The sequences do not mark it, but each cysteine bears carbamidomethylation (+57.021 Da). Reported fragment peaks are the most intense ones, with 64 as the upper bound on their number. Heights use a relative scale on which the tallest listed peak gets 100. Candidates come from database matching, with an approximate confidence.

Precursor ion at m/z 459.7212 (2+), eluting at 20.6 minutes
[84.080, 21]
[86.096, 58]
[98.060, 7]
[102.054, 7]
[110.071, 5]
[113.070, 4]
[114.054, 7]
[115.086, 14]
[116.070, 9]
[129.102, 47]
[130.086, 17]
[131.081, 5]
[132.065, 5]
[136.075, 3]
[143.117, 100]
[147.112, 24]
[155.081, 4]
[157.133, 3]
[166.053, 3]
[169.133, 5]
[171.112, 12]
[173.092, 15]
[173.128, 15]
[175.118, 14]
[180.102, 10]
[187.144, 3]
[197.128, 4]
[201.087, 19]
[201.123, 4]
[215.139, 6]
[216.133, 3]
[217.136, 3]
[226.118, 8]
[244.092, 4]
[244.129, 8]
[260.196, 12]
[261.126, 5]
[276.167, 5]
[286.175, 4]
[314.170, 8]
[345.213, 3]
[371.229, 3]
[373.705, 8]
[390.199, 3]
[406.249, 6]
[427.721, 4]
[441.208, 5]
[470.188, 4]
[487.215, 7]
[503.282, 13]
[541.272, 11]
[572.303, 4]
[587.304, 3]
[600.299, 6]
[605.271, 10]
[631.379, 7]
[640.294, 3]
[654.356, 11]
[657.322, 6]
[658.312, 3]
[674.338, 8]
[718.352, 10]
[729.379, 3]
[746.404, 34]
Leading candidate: AEIM[Oxidation]PGER 85%; none of these 15%
Modified residues: oxidation on M4 | Molecular formula: C37H63N11O14S | Mass error: +0.2 ppm | Matched intensity: 25% | Bond coverage: 3 of 7 | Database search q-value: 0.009 | Species: Prevotella intermedia | Order not fixed by the main ion series: A1-E2, M4-E7
Ion assignments: imm(L/I) = 86.096, imm(E) = 102.054, a2 = 173.092, y1 = 175.118, b2 = 201.087, a3 = 286.175, b3 = 314.170, parent-CH4SO 2+ = 427.721, y4-NH3 = 441.208, y5-CH4SO = 541.272, y5 = 605.271, y6-CH4SO = 654.356, y6 = 718.352
Likely also present: GIDKNEIK (2+), giving y1 = 147.112, b2 = 171.112, y2 = 260.196, y4 = 503.282, y5 = 631.379, b6 = 657.322, y6 = 746.404

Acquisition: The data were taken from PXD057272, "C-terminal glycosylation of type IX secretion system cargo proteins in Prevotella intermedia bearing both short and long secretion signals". Source species: Prevotella intermedia ATCC 25611 = DSM 20706. Experimental condition: strain: ATCC 25611; medium: brain-heart infusion and tryptic soy broth with hemin, vitamin K and cysteine; time: 24 h growth. Enzyme: trypsin. The mass spectrometer used for acquisition was Orbitrap Fusion Lumos.